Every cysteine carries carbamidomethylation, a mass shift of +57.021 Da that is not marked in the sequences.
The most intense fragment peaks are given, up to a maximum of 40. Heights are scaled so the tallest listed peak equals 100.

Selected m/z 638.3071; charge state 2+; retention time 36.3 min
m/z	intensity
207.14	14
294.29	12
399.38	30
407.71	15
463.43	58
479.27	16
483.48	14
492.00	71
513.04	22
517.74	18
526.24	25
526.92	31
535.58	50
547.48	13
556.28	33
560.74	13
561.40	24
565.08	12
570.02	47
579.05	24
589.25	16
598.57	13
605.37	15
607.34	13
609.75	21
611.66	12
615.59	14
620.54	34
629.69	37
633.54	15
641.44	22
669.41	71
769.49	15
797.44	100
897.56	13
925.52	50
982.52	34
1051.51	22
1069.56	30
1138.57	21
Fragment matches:
207.14 y2 +ST
479.27 y5 +QGS
607.34 y6 +Q
982.52 y9 +DFI
1138.57 y10 +R
570.02 y10 2+
556.28 b4
669.41 b5 +I
797.44 b6 +Q
399.38 b6 2+
925.52 b7 +Q
463.43 b7 2+
492.00 b8 2+ +G
1069.56 b9 +S
535.58 b9 2+
579.05 b10 2+ +S
589.25 y6-H2O
1051.51 b9-H2O
769.49 a6
294.29 b2 or y3
629.69 parent-H2O 2+
Best hit: HRDFIQQGSST, 99%
Modifications: none; Calculated mass: 1274.6004 Da; Error: -0.6 ppm; Share of listed intensity explained: 69%; Bonds covered: 9 of 10; Source protein: Phosphopantothenate--cysteine ligase isoform X1 (PPCS, A0A6J0SSV6); Protein positions: 297-307; Protein's organism: Pogona vitticeps; Neutral mass: 1274.600 Da; Order not shown by the fragments: D3-F4

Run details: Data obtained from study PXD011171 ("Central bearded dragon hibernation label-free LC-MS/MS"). Sample species: Pogona vitticeps. Protease for the digest: trypsin. Source instrument: Orbitrap Fusion Lumos. Low-resolution MS/MS; allow 0.5 m/z on fragment masses.